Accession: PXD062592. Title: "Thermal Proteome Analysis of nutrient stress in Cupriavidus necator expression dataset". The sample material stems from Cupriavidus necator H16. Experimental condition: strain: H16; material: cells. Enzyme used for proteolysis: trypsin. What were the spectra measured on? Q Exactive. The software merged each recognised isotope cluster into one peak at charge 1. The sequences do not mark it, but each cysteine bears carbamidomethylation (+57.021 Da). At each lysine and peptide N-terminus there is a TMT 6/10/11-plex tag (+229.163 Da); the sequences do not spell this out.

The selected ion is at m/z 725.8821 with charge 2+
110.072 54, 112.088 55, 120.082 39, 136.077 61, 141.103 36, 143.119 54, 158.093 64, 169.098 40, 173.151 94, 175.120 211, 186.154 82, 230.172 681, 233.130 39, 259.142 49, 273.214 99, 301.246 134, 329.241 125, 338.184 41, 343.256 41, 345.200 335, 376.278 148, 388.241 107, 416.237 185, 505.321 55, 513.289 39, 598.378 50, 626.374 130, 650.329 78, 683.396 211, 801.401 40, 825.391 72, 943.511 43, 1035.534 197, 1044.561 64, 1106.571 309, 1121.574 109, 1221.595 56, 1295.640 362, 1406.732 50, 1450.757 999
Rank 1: DAPLGPYTMTR, 99%
Theoretical neutral mass: 1449.7489 Da
Share of listed intensity explained: 69%
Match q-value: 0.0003
Species: Cupriavidus necator
Observed mass: 1449.750 Da
Specificity: one end was not made by the enzyme
Residues the ladder does not order: P6-Y7, M9-T10
Peak labels: 175.12 is y1 | 825.39 is y7 | 1035.53 is y9 | 1106.57 is y10 | 345.20 is b1 | 416.24 is b2 | 513.29 is b3 | 626.37 is b4 | 683.40 is b5 | 943.51 is b7 | 1044.56 is b8 | 158.09 is y1-NH3 | 259.14 is y2-NH3 | 388.24 is a2 | 598.38 is a4 | 1450.76 is parent | 112.09 is imm(R-NH3) | 136.08 is imm(Y) | 230.17 is tag ion